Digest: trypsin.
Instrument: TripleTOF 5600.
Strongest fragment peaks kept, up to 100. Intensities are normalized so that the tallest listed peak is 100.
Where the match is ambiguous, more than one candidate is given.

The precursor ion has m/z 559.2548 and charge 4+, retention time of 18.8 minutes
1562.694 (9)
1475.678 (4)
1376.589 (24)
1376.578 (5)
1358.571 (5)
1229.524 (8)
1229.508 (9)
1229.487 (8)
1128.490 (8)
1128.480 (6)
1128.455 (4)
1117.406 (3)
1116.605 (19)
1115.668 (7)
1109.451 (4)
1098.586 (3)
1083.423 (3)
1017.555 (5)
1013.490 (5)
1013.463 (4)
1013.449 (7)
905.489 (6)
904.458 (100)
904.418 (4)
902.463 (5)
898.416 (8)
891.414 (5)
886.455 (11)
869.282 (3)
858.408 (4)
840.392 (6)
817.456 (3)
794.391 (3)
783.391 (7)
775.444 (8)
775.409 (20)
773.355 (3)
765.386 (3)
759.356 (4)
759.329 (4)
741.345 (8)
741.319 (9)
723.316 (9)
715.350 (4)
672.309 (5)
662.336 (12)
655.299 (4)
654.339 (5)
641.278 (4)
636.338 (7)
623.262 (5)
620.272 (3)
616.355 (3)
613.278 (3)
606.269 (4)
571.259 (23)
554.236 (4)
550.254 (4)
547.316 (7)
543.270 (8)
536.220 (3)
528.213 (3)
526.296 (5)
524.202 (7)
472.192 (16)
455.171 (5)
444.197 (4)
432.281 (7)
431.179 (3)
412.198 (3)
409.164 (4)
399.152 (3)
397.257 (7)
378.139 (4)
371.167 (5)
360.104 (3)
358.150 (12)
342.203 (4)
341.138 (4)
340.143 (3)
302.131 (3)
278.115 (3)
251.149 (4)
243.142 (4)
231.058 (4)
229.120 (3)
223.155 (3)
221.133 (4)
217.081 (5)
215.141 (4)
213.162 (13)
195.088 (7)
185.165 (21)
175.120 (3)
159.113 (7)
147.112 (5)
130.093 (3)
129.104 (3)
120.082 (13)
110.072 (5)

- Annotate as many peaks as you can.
  y1 (147.112), y3 (397.257), y4 (526.296), y6 (783.391), y7 (898.416), y8 (1013.449), y9 (1128.480), y10 (1229.524), y11 (1376.589), y13 (1562.694), b2 (195.088), b3 (358.150), b4 (472.192), b5 (571.259), b6 (672.309), b8 (858.408), y5-H2O (636.338), y6-H2O (765.386), y11-H2O (1358.571), b3-H2O (340.143), b4-NH3 (455.171), b5-NH3 (554.236), b7-H2O (741.319), b7-H2O^2 (371.167), b8-H2O (840.392), a4 (444.197), int. DDE (360.104), immonium H (110.072), immonium F (120.082)

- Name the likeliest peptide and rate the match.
  GHYNVTSVFTDDDEQEHLK [0.99]

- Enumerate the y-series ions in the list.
  y1, y3, y4, y6, y7, y8, y9, y10, y11 and y13.